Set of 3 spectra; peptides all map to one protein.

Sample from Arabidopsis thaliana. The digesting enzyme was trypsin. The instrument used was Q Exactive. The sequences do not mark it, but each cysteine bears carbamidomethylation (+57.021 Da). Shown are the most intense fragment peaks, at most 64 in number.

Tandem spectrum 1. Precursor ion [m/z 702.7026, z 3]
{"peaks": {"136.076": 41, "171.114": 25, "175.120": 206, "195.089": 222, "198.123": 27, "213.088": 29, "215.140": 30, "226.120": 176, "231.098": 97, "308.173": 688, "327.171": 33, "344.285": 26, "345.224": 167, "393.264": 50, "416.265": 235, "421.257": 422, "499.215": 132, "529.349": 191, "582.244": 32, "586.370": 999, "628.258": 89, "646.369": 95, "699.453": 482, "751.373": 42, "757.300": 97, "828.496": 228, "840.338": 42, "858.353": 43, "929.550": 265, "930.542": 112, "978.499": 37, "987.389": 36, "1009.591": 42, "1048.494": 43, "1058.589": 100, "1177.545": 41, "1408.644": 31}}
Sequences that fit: {"GHLIPQTGDEETELGLAAVR": 0.99}
Identified fragments:
| m/z | ion |
|---|---|
| 171.11 | int. LG |
| 175.12 | y1 |
| 195.09 | b2 |
| 198.12 | int. PQ-CO |
| 213.09 | int. ET-H2O |
| 226.12 | int. PQ |
| 231.10 | int. ET |
| 308.17 | b3 |
| 345.22 | y3 |
| 393.26 | a4 |
| 416.27 | y4 |
| 421.26 | b4 |
| 499.22 | int. PQTGD |
| 529.35 | y5 |
| 586.37 | y6 |
| 628.26 | int. PQTGDE |
| 646.37 | b6 |
| 699.45 | y7 |
| 828.50 | y8 |
| 929.55 | y9 |
| 1058.59 | y10 |
| 1177.55 | b11 |

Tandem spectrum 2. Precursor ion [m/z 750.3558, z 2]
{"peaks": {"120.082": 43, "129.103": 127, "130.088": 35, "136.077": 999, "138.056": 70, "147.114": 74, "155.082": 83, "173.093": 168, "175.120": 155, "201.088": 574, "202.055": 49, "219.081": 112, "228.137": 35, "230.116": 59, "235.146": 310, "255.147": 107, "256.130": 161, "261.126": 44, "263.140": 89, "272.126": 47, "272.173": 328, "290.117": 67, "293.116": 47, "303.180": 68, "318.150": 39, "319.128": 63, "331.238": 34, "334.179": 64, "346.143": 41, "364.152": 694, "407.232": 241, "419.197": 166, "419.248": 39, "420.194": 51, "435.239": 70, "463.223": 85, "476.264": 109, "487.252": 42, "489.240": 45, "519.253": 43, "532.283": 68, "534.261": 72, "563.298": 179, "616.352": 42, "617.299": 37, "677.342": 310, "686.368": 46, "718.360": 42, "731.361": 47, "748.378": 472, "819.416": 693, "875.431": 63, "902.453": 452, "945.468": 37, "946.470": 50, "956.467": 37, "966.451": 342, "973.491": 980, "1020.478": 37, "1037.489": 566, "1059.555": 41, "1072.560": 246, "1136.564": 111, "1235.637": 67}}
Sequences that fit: {"AEYVAM(ox)AANSGFPR": 0.99}
Identified fragments:
| m/z | ion |
|---|---|
| 120.08 | imm(F) |
| 136.08 | imm(Y) |
| 173.09 | a2 |
| 175.12 | y1 |
| 201.09 | b2 |
| 219.08 | int. AM(ox) |
| 235.15 | int. YV-CO |
| 255.15 | y2-NH3 |
| 263.14 | int. YV |
| 272.17 | y2 |
| 290.12 | int. AM(ox)A |
| 293.12 | int. EY |
| 318.15 | int. VAM(ox) |
| 334.18 | int. YVA |
| 346.14 | b3-H2O |
| 364.15 | b3 |
| 463.22 | b4 |
| 476.26 | y4 |
| 487.25 | y10-CH4SO++ |
| 519.25 | y10++ |
| 534.26 | b5 |
| 563.30 | y5 |
| 617.30 | b6-CH4SO |
| 677.34 | y6 |
| 718.36 | prec-CH4SO++ |
| 748.38 | y7 |
| 819.42 | y8 |
| 902.45 | y9-CH4SO |
| 966.45 | y9 |
| 973.49 | y10-CH4SO |
| 1037.49 | y10 |
| 1072.56 | y11-CH4SO |
| 1136.56 | y11 |

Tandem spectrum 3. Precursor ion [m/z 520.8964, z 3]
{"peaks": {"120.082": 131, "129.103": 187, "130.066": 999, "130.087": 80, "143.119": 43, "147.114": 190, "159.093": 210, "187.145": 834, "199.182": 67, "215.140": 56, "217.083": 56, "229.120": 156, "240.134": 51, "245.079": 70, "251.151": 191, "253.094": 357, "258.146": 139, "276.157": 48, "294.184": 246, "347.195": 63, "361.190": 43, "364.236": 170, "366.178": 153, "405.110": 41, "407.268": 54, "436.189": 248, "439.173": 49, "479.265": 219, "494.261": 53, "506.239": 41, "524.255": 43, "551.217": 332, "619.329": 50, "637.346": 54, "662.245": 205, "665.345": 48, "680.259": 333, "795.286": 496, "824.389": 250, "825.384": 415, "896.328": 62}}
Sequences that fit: {"ILHDWTDEDCEK": 0.99}
Identified fragments:
| m/z | ion |
|---|---|
| 129.10 | y1-H2O |
| 130.09 | y1-NH3 |
| 147.11 | y1 |
| 159.09 | imm(W) |
| 199.18 | a2 |
| 217.08 | int. TD |
| 240.13 | b4++ |
| 245.08 | int. DE |
| 251.15 | int. LH |
| 253.09 | int. HD |
| 258.15 | y2-H2O |
| 276.16 | y2 |
| 364.24 | b3 |
| 366.18 | int. LHD |
| 405.11 | int. EDC |
| 436.19 | y3 |
| 439.17 | int. HDW |
| 479.27 | b4 |
| 551.22 | y4 |
| 637.35 | a5 |
| 662.25 | y5-H2O |
| 665.35 | b5 |
| 680.26 | y5 |
| 795.29 | y6 |
| 896.33 | y7 |

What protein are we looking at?
Indole glucosinolate O-methyltransferase 5 (IGMT5, Q9SRD4).

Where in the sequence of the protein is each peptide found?
GHLIPQTGDEETELGLAAVR (2-21), ILHDWTDEDCEK (268-279), AEYVAMAANSGFPR (335-348).

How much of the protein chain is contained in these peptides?
46 out of 367 residues (13%).